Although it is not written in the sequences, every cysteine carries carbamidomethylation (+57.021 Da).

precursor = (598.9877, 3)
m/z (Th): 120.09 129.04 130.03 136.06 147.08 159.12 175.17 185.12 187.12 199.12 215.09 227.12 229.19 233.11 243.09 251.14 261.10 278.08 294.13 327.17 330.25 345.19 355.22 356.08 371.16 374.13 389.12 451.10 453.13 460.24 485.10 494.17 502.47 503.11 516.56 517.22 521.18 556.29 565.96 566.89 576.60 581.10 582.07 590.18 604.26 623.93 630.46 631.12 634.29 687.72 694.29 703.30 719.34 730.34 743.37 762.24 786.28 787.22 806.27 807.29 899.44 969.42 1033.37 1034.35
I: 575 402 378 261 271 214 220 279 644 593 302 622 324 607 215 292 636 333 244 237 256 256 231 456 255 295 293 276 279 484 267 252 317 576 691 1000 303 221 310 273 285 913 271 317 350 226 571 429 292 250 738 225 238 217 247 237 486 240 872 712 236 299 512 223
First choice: EMIFLQPEILSTVM[Oxidation]K
Match probability: 0.90
Close rivals: none
Monoisotopic mass: 1793.9307 Da
Precursor error: +5.9 ppm
Order not fixed by the main ion series: E1-I3, P7-I9, T12-V13
Fragment ions: immonium F at 120.09, y1-H2O at 129.04, y1 at 147.08, y2 at 294.13, b3 at 374.13, y4 at 494.17, b4-H2O at 503.11, y9++ at 517.22, b4 at 521.18, y5 at 581.10, y5 M+1 at 582.07, b5 at 634.29, y6 at 694.29, b6 at 762.24, y9 at 1033.37, y9 M+1 at 1034.35

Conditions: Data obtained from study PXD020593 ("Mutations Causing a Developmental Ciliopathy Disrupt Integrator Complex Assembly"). Organisms in this study: Drosophila melanogaster and Homo sapiens. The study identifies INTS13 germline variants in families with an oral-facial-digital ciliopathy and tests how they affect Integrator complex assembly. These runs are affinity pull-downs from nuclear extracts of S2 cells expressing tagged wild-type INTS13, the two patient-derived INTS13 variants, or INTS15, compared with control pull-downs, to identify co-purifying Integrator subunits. The digest was prepared with trypsin. The instrument used was Orbitrap Fusion. Fragments were measured at unit resolution, so match them within 0.5 m/z.